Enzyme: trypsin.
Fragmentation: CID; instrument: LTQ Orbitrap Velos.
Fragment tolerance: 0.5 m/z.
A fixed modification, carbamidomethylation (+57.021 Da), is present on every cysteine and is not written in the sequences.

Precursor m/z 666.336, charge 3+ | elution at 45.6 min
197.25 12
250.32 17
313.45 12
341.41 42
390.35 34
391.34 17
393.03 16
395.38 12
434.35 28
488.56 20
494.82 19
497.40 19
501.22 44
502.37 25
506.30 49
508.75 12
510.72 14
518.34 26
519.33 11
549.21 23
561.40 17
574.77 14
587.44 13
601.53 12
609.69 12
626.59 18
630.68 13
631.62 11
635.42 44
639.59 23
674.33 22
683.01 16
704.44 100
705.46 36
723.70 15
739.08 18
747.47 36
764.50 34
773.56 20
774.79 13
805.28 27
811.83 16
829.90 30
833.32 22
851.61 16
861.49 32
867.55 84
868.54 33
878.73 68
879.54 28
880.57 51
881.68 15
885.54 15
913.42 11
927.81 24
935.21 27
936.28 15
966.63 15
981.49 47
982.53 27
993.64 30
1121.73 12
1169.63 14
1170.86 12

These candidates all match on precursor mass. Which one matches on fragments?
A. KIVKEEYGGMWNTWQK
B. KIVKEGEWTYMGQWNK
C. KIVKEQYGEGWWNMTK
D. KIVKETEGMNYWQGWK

D. Matched b and y ions: 9 for A, 7 for B, 4 for C and 14 for D.

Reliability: 99%
Fragment ions:
a3: 313.45
b3: 341.41
y3: 390.35
y6(2+) or b8-H2O(2+): 434.35
b9(2+): 508.75
y4: 518.34
y4 M+1: 519.33
y5: 704.44
y5 M+1: 705.46
b14(2+): 833.32
y6: 867.55
y6 M+1: 868.54
y14(2+): 878.73
b8: 885.54
y15(2+): 935.21
y7: 981.49
y7 M+1: 982.53
y9: 1169.63